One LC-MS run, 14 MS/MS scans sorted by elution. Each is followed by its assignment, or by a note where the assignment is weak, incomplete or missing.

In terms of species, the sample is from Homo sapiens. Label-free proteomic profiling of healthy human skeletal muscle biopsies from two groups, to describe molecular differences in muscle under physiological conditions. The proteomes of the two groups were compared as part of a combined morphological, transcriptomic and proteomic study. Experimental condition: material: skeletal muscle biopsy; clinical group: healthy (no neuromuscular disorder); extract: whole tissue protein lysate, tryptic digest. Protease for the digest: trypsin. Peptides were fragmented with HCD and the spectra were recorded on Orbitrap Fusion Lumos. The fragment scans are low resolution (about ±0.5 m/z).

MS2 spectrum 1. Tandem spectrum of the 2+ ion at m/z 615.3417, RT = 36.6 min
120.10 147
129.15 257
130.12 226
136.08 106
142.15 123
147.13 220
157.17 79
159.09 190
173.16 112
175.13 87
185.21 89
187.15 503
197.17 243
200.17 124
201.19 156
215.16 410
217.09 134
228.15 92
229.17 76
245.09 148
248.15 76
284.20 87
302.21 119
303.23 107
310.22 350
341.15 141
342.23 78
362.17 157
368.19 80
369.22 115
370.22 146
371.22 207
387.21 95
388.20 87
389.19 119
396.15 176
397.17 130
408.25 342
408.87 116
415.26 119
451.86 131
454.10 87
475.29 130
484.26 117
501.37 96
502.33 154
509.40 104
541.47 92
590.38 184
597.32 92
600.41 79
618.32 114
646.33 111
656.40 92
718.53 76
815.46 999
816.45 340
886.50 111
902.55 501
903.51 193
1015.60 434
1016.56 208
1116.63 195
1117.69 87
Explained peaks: 147.13 y1 | 248.15 y2 | 362.17 y3 | 475.29 y4 | 590.38 y5 | 718.53 y6 | 815.46 y7 | 408.25 y7++ | 902.55 y8 | 451.86 y8++ | 1015.60 y9 | 1116.63 y10 | 215.16 b2 | 415.26 b4 | 129.15 y1-H2O | 197.17 b2-H2O | 310.22 b3-H2O | 187.15 a2 | 387.21 a4 | 816.45 y7 13C | 903.51 y8 13C | 1016.56 y9 13C | 1117.69 y10 13C
Candidates:
* ITLSPQDINTK	99%
Modifications: none
Formula: C53H92N14O19

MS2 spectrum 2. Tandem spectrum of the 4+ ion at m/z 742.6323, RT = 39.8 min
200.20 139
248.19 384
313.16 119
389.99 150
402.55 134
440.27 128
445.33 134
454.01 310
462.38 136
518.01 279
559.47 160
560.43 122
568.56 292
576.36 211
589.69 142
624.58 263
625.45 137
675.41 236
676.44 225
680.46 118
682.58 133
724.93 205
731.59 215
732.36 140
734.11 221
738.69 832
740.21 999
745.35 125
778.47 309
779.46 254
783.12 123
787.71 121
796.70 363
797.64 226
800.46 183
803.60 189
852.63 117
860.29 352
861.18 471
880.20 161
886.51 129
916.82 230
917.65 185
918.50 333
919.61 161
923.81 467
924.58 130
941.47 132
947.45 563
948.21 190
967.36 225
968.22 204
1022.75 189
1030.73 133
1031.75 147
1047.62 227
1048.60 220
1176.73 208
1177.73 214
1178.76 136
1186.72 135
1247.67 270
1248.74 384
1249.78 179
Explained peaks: 248.19 y2 | 462.38 y4 | 576.36 y5 | 675.41 y6 | 803.60 y7 | 918.50 y8 | 1047.62 y9 | 1176.73 y10 | 1247.67 y11 | 745.35 y13++ | 860.29 y15++ | 967.36 y17++ | 1031.75 y18++ | 923.81 y24+++ | 947.45 y25+++ | 200.20 b2 | 313.16 b3 | 778.47 b7 | 389.99 b7++ | 454.01 b8++ | 518.01 b9++ | 1248.74 b11 | 682.58 b12++ | 740.21 b13++ | 796.70 b14++ | 861.18 b15++ | 445.33 y4-NH3 | 919.61 y8 13C | 1249.78 b11 13C
Candidates:
* KALQEAHQQTLDDLQ[Deamidated]AEEDKVNTLTK	40%
* KALQEAHQQTLDDLQAEEDKVNTLTK with an M+1 precursor	30%
* KALQEAHQQ[Deamidated]TLDDLQAEEDKVNTLTK	10%
* KALQ[Deamidated]EAHQQTLDDLQAEEDKVNTLTK	10%

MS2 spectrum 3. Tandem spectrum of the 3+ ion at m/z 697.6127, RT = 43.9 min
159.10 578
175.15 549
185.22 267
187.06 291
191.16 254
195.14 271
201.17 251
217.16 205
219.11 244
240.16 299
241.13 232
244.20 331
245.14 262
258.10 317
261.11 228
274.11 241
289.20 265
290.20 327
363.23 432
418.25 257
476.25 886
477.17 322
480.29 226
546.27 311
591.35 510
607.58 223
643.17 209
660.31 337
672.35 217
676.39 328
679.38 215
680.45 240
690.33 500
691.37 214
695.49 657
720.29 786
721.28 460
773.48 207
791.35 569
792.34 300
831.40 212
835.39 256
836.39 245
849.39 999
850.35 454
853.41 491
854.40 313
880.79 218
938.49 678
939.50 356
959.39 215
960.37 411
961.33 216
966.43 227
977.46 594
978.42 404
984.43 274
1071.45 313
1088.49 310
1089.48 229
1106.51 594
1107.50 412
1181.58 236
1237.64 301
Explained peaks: 175.15 y1 | 290.20 y2 | 476.25 y3 | 591.35 y4 | 720.29 y5 | 849.39 y6 | 977.46 y7 | 1106.51 y8 | 1237.64 y9 | 219.11 b2 | 690.33 b9 | 853.41 b10 | 984.43 b11 | 831.40 y6-H2O | 959.39 y7-H2O | 201.17 b2-H2O | 672.35 b9-H2O | 835.39 b10-H2O | 418.25 b10-H2O++ | 966.43 b11-H2O | 191.16 a2 | 159.10 Imm-W | 477.17 y3 13C | 691.37 b9 13C | 721.28 y5 13C | 850.35 y6 13C | 854.40 b10 13C | 978.42 y7 13C | 1107.50 y8 13C
Candidates:
* FAGGGGGGEYMEQEEDWDR with an M+1 precursor	99%
Modifications: none
Formula: C88H120N24O34S

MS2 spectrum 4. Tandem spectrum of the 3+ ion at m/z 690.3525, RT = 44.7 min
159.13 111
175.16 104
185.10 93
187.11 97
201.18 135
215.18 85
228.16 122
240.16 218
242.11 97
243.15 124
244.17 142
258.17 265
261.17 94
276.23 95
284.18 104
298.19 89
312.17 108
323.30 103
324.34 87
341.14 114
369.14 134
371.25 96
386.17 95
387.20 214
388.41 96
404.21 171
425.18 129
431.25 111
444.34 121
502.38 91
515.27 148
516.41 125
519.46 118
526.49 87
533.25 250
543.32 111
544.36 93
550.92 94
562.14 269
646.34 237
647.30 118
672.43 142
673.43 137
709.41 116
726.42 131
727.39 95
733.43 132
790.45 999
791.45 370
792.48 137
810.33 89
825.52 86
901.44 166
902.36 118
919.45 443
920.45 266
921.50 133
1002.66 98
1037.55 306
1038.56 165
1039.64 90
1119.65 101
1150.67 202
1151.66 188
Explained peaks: 276.23 y2 | 404.21 y3 | 533.25 y4 | 646.34 y5 | 733.43 y6 | 790.45 y7 | 919.45 y8 | 672.43 y12++ | 228.16 b2 | 726.42 b6 | 825.52 b7 | 1037.55 b9 | 519.46 b9++ | 1150.67 b10 | 258.17 y2-H2O | 387.20 y3-NH3 | 515.27 y4-H2O | 901.44 y8-H2O | 323.30 b3-H2O | 709.41 b6-NH3 | 647.30 y5 13C | 791.45 y7 13C | 902.36 y8-H2O 13C | 920.45 y8 13C | 1038.56 b9 13C
Candidates:
* VKLEQQVDD[Dehydrated]LEGSLEQEK	45%
* VKLEQQVD[Dehydrated]DLEGSLEQEK	45%

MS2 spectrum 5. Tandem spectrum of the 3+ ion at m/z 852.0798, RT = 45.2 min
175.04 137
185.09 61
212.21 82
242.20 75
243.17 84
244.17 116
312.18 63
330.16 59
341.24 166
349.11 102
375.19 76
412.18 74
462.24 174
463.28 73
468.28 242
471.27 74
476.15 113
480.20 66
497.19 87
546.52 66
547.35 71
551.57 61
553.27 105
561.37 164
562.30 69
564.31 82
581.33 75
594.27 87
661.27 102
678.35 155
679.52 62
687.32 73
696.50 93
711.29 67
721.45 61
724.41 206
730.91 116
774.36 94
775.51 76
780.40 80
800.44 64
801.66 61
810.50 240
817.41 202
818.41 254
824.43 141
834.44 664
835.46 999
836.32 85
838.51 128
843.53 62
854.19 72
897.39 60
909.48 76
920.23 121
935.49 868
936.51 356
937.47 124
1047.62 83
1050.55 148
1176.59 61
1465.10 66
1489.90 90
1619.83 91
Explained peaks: 175.04 y1 | 349.11 y3 | 462.24 y4 | 561.37 y5 | 724.41 y6 | 838.51 y7 | 935.49 y8 | 468.28 y8++ | 1050.55 y9 | 780.40 y21+++ | 818.41 y22+++ | 330.16 b3 | 581.33 b5 | 824.43 b7 | 696.50 b13++ | 1619.83 b15 | 810.50 b15++ | 244.17 y2-H2O | 800.44 y15-H2O++ | 312.18 b3-H2O | 564.31 b5-NH3 | 687.32 b13-H2O++ | 553.27 a5 | 909.48 a8 | 463.28 y4 13C | 562.30 y5 13C | 936.51 y8 13C
Candidates:
* TDLNHENLKGGD[Dehydrated]DLDPNYVLSSR	40%
* TDLNHENLKGGDD[Dehydrated]LDPNYVLSSR	40%

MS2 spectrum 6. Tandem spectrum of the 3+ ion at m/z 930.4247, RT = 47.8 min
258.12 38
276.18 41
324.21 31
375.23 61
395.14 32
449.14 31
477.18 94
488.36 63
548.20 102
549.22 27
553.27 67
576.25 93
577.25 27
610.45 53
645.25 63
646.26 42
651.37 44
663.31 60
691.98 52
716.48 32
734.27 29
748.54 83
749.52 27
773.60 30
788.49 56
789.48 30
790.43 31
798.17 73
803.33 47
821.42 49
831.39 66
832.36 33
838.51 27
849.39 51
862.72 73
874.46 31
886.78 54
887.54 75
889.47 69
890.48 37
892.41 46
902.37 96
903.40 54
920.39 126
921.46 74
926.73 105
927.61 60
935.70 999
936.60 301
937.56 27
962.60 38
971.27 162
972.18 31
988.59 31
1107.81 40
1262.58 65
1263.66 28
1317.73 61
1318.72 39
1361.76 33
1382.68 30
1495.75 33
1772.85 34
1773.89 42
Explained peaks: 276.18 y2 | 375.23 y3 | 488.36 y4 | 651.37 y5 | 788.49 y6 | 889.47 y7 | 988.59 y8 | 1317.73 y12 | 838.51 y15++ | 1772.85 y16 | 935.70 y17++ | 971.27 y18++ | 1107.81 y20++ | 477.18 b4 | 576.25 b5 | 663.31 b6 | 849.39 b7 | 920.39 b8 | 258.12 y2-H2O | 926.73 y17-H2O++ | 645.25 b6-H2O | 831.39 b7-H2O | 902.37 b8-H2O | 449.14 a4 | 548.20 a5 | 577.25 b5 13C | 789.48 y6 13C | 832.36 b7-H2O 13C | 890.48 y7 13C | 903.40 b8-H2O 13C | 921.46 b8 13C | 1318.72 y12 13C | 1773.89 y16 13C
Candidates:
* TSC[Trioxidation]HVSWAPPENDGGSQVTHYIVEK	85%
Modifications: trioxidation on C3
Formula: C119H177N33O43S

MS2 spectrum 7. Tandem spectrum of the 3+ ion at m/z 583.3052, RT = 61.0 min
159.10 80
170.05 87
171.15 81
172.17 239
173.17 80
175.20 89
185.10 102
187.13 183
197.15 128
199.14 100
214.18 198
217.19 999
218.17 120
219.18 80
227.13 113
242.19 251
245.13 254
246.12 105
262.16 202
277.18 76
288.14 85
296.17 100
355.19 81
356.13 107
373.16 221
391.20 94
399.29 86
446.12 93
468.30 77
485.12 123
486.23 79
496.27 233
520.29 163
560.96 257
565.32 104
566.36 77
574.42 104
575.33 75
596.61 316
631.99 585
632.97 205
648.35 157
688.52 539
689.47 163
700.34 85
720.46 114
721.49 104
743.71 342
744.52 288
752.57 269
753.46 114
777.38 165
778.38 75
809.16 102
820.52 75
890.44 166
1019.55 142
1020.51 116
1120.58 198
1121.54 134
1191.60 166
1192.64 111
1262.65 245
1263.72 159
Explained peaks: 175.20 y1 | 262.16 y2 | 391.20 y3 | 520.29 y4 | 648.35 y5 | 777.38 y6 | 890.44 y7 | 1019.55 y8 | 1120.58 y9 | 560.96 y9++ | 1191.60 y10 | 596.61 y10++ | 1262.65 y11 | 631.99 y11++ | 688.52 y12++ | 752.57 y13++ | 809.16 y14++ | 245.13 b2 | 373.16 b3 | 743.71 b13++ | 227.13 b2-H2O | 355.19 b3-H2O | 468.30 b4-H2O | 217.19 a2 | 356.13 b3-NH3 or b7-H2O++ | 1020.51 y8 13C | 1121.54 y9 13C | 1192.64 y10 13C | 1263.72 y11 13C
Candidates:
* MLQIAATELEKEESR	99%
Modifications: none
Formula: C73H126N20O27S

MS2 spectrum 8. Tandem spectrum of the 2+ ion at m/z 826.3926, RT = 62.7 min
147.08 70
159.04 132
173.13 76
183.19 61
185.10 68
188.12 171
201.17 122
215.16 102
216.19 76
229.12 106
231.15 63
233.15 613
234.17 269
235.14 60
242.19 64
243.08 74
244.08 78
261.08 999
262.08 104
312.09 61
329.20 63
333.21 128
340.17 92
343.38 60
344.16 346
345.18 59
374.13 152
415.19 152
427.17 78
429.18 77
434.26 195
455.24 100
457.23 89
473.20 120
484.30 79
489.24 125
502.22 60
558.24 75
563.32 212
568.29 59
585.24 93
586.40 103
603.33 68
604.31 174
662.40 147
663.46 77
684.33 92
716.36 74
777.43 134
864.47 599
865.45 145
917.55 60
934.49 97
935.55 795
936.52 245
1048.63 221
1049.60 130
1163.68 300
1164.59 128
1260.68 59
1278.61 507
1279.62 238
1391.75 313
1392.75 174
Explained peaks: 147.08 y1 | 234.17 y2 | 333.21 y3 | 434.26 y4 | 563.32 y5 | 662.40 y6 | 777.43 y7 | 864.47 y8 | 935.55 y9 | 1048.63 y10 | 1163.68 y11 | 1278.61 y12 | 1391.75 y13 | 261.08 b2 | 374.13 b3 | 489.24 b4 | 604.31 b5 | 917.55 y9-H2O | 1260.68 y12-H2O | 243.08 b2-H2O | 244.08 b2-NH3 | 233.15 a2 | 663.46 y6 13C | 865.45 y8 13C | 936.52 y9 13C | 1049.60 y10 13C | 1164.59 y11 13C | 1279.62 y12 13C | 1392.75 y13 13C
Candidates:
* MEIDDLASN[Deamidated]VETVSK	98%
Modifications: deamidation on N9
Formula: C68H114N16O29S

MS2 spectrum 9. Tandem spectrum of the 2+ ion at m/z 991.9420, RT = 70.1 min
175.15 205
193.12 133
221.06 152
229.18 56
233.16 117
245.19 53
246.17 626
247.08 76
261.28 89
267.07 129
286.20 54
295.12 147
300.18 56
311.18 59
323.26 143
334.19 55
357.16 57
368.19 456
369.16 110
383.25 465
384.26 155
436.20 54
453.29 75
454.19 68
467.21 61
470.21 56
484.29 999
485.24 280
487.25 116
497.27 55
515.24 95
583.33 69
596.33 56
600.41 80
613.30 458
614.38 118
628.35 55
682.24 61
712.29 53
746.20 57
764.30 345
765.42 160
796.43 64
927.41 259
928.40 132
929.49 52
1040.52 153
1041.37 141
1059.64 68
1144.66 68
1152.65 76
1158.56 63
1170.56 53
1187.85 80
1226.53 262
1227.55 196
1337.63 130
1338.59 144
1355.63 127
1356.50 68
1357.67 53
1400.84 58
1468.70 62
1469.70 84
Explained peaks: 175.15 y1 | 246.17 y2 | 383.25 y3 | 484.29 y4 | 613.30 y5 | 764.30 y6 | 927.41 y7 | 1040.52 y8 | 1226.53 y10 | 1355.63 y11 | 1468.70 y12 | 221.06 b2 | 368.19 b3 | 515.24 b4 | 628.35 b5 | 229.18 y2-NH3 | 467.21 y4-NH3 | 596.33 y5-NH3 | 1337.63 y11-H2O | 1338.59 y11-NH3 | 497.27 b4-H2O | 796.43 b7-H2O | 193.12 a2 | 487.25 a4 | 600.41 a5 | 369.16 b3 13C | 384.26 y3 13C | 485.24 y4 13C | 614.38 y5 13C | 765.42 y6 13C | 928.40 y7 13C | 1227.55 y10 13C | 1356.50 y11 13C
Candidates:
* GYFFIEGELYC[Trioxidation]ETHAR	90%
Modifications: trioxidation on C11
Formula: C89H123N21O29S

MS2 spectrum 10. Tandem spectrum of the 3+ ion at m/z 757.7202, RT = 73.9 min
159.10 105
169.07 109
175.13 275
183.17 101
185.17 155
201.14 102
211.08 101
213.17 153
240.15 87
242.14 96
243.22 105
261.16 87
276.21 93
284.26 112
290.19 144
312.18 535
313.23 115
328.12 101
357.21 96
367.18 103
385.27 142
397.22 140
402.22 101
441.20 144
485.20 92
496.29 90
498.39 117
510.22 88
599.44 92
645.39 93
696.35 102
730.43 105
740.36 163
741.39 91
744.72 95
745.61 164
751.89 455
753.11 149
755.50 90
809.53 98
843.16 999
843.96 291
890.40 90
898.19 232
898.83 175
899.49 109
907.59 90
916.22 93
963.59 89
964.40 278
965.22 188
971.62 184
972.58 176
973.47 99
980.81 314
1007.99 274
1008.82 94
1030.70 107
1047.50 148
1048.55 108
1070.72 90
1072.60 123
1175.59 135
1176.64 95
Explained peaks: 175.13 y1 | 441.20 y3 | 1047.50 y8 | 1175.59 y9 | 843.16 y14++ | 213.17 b2 | 916.22 b16++ | 185.17 a2 | 284.26 a3 | 755.50 a7 | 312.18 y2 or b3 | 971.62 b17-H2O++ or y16-H2O++ | 980.81 y16++ or b17++ | 751.89 parent-H2O+++ | 1048.55 y8 13C | 1176.64 y9 13C
Candidates:
* [Formyl]-ALVFQPVAELKDQTDFEHR	55%

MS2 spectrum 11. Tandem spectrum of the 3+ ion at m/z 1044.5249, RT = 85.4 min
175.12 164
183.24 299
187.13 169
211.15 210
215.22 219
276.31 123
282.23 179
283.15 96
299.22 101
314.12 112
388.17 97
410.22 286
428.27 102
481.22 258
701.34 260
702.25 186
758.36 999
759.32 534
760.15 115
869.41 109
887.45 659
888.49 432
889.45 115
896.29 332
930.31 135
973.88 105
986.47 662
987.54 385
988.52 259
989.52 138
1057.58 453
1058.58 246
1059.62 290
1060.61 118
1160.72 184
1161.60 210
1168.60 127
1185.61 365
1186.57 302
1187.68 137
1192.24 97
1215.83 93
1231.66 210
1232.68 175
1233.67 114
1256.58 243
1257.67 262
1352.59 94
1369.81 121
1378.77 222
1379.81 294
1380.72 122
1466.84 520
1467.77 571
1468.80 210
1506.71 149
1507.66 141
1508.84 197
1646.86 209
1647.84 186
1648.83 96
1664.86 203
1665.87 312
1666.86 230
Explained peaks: 175.12 y1 | 388.17 y3 | 701.34 y6 | 758.36 y7 | 887.45 y8 | 986.47 y9 | 1057.58 y10 | 1185.61 y11 | 1256.58 y12 | 1369.81 y13 | 1466.84 y14 | 215.22 b2 | 314.12 b3 | 1059.62 b9 | 1160.72 b10 | 1231.66 b11 | 1378.77 b12 | 1506.71 b13 | 1664.86 b15 | 973.88 b18++ | 1215.83 b23++ | 869.41 y8-H2O | 1168.60 y11-NH3 | 1646.86 b15-H2O | 187.13 a2 | 759.32 y7 13C | 888.49 y8 13C | 987.54 y9 13C | 1058.58 y10 13C | 1060.61 b9 13C | 1186.57 y11 13C | 1232.68 b11 13C | 1467.77 y14 13C | 1507.66 b13 13C | 1647.84 b15-H2O 13C
Candidates:
* DVVFNYLHATAFQGTPLAQAVEGPSENVR with an M+1 precursor	65%
* DVVFNYLHATAFQ[Deamidated]GTPLAQAVEGPSENVR	10%
* DVVFN[Deamidated]YLHATAFQGTPLAQAVEGPSENVR	10%

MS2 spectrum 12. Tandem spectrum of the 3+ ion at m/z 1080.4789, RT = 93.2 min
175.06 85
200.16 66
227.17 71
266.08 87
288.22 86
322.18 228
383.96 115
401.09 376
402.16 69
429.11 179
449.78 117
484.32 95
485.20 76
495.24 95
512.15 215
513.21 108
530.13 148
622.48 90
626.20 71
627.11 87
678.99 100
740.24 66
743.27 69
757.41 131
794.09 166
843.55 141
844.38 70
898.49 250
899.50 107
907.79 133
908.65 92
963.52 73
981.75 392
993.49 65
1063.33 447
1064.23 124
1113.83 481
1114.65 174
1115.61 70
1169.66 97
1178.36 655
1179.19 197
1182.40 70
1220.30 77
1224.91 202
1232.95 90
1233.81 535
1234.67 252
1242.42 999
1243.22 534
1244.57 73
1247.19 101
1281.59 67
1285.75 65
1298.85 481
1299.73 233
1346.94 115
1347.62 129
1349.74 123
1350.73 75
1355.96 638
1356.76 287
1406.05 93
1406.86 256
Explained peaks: 175.06 y1 | 322.18 y2 | 898.49 y6 | 449.78 y6++ | 622.48 y9++ | 678.99 y10++ | 743.27 y11++ | 794.09 y12++ | 843.55 y13++ | 907.79 y14++ | 981.75 y15++ | 1063.33 y16++ | 1178.36 y18++ | 1242.42 y19++ | 1298.85 y20++ | 1355.96 y21++ | 1406.05 y22++ | 266.08 b2 | 429.11 b3 | 530.13 b4 | 757.41 b6 | 512.15 b4-H2O | 626.20 b5-H2O | 627.11 b5-NH3 | 740.24 b6-NH3 | 401.09 a3 | 1113.83 y17++ or b18++ | 899.50 y6 13C
Candidates:
* C[Trioxidation]NYTNIQETYFEVTELTEDQRYEFR	85%
Modifications: trioxidation on C1
Formula: C140H203N35O52S

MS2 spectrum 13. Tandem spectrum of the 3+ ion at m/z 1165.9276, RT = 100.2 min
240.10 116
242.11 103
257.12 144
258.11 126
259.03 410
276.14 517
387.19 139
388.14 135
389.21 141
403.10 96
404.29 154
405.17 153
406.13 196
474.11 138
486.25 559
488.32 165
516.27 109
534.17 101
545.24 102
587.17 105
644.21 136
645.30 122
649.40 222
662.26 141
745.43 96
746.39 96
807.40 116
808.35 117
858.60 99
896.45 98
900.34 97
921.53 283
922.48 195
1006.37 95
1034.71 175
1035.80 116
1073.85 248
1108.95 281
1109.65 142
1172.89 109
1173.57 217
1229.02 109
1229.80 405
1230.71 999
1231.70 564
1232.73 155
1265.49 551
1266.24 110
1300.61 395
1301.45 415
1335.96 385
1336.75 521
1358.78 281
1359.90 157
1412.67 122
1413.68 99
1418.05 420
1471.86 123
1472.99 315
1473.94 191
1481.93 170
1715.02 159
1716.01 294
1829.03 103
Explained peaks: 276.14 y2 | 389.21 y3 | 486.25 y4 | 649.40 y5 | 922.48 y8 | 1231.70 y11 | 1472.99 y13 | 1716.01 y15 | 858.60 y15++ | 1829.03 y16 | 1073.85 y19++ | 1108.95 y20++ | 1229.80 y22++ | 1265.49 y23++ | 1300.61 y24++ | 1335.96 y25++ | 1418.05 y26++ | 1481.93 y27++ | 259.03 b2 | 406.13 b3 | 534.17 b4 | 662.26 b5 | 896.45 b7 | 516.27 b4-H2O | 644.21 b5-H2O | 807.40 b6-H2O | 808.35 b6-NH3 | 1232.73 y11 13C | 1473.94 y13 13C
Candidates:
* EEFQQYAAALQAGMEIGWLKPVIGSQ[Deamidated]YPLEK	45%
* EEFQQYAAALQ[Deamidated]AGMEIGWLKPVIGSQYPLEK	10%

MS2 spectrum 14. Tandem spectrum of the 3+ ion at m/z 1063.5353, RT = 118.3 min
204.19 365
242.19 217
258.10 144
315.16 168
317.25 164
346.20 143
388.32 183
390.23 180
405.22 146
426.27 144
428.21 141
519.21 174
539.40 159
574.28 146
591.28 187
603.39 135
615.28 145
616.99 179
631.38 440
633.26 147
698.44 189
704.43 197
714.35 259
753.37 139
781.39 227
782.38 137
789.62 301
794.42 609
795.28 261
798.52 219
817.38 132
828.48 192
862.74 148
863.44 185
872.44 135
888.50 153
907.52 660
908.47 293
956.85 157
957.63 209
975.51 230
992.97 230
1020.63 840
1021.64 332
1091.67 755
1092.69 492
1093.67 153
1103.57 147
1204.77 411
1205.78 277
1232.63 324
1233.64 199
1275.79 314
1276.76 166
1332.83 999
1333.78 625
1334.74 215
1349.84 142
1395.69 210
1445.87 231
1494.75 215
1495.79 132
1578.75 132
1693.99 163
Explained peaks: 204.19 y2 | 317.25 y3 | 388.32 y4 | 631.38 y6 | 794.42 y7 | 907.52 y8 | 1020.63 y9 | 1091.67 y10 | 1204.77 y11 | 1275.79 y12 | 1332.83 y13 | 1445.87 y14 | 1693.99 y16 | 615.28 b5 | 714.35 b6 | 828.48 b7 | 975.51 b8 | 1103.57 b9 | 1232.63 b10 | 616.99 b10++ | 1395.69 b11 | 698.44 b11++ | 1494.75 b12 | 798.52 b13++ | 956.85 b16++ | 992.97 b17++ | 1578.75 b13-NH3 | 795.28 y7 13C | 908.47 y8 13C | 1021.64 y9 13C | 1092.69 y10 13C | 1205.78 y11 13C | 1233.64 b10 13C | 1276.76 y12 13C | 1333.78 y13 13C | 1495.79 b12 13C
Candidates:
* NKDQEVNFQEYVTFLGALALIYNEALKG with an M+1 precursor	40%